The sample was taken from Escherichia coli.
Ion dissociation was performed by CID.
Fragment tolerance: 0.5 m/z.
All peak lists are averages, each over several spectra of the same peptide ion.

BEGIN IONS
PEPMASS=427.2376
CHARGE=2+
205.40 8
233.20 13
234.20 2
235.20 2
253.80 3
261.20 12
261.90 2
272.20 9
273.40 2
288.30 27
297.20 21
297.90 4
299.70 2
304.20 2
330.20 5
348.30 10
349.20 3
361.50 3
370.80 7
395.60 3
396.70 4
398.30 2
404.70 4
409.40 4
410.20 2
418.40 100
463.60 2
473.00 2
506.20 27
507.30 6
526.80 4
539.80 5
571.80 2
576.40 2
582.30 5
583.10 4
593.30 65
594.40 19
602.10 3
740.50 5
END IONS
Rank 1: IFSPHPR
ID confidence: 0.98
Could also be: none found
Bond coverage: 5 of 6
Protein match: Bifunctional aldehyde-alcohol dehydrogenase AdhE (adhE, P0A9Q7)
Residues: 135-141
What each peak is:
y2	272.20
y3	409.40
y4	506.20
y4++	253.80
y5	593.30
y5++	297.20
y6	740.50
y6++	370.80
b2	261.20
b3	348.30
b5	582.30
y5-NH3	576.40
y5-H2O++	288.30
b3-H2O	330.20
a2	233.20
prec-H2O++	418.40
y4 13C	507.30
y5 13C	594.40